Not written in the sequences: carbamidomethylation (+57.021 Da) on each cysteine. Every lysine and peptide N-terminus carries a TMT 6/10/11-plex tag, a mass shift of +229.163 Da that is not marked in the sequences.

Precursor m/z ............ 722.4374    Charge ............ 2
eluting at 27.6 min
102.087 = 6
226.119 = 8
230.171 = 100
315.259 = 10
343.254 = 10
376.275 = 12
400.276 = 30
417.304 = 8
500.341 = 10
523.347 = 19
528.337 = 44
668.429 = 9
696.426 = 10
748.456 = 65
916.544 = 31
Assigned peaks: 376.28 is y1 +K | 523.35 is y2 +F | 748.46 is y4 +PQ | 916.54 is y6 +PA | 343.25 is b1 +I | 400.28 is b2 +G | 528.34 is b3 +Q | 696.43 is b5 +PA | 315.26 is a1 | 500.34 is a3 | 668.43 is a5 | 226.12 is int QP | 230.17 is whole tag
Suggested sequence: IGQPAPQFK [high]
PTMs: only the fixed ones
Formula: C62[13C]8H112N14[15N]2O16
Calculated mass: 1442.8651 Da
Intensity explained: 96%
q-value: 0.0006

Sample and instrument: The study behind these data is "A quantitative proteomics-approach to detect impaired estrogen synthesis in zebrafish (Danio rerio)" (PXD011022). The sample under study is from Danio rerio. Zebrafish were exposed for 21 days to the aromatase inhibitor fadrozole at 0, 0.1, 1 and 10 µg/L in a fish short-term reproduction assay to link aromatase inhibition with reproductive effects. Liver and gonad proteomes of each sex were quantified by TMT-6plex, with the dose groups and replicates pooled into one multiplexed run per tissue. Conditions of this sample: material: liver; time: 21 days exposure. Enzymatic digestion was performed using trypsin. The instrument in this experiment was Q Exactive.